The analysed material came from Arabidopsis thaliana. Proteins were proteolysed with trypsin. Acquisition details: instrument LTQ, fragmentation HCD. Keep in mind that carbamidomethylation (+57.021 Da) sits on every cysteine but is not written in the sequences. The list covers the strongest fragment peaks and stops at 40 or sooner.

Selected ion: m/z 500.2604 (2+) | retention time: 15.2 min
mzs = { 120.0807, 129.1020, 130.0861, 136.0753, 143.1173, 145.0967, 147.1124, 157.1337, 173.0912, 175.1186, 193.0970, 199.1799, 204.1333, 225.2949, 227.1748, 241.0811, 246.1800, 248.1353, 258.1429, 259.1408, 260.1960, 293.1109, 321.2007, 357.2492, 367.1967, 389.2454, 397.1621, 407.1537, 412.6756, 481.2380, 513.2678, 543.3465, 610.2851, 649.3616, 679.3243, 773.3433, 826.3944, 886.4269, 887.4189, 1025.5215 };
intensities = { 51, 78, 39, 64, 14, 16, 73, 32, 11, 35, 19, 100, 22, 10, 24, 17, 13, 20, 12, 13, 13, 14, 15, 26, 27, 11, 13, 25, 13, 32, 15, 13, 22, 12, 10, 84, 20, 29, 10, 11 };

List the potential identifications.
1. ILYENYGK - 0.99

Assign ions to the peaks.
y1-H2O+ = 129.1020 | y1-NH3+ = 130.0861 | immonium Y = 136.0753 | y1+ = 147.1124 | a2+ = 199.1799 | y2+ = 204.1333 | b2+ = 227.1748 | int(YE) = 293.1109 | y3+ = 367.1967 | int(YEN) = 407.1537 | y4+ = 481.2380 | y5+ = 610.2851 | y6+ = 773.3433 | y7+ = 886.4269

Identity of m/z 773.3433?
m/z 773.3433 is y6+: the last 6 residues (YENYGK), charge 1+.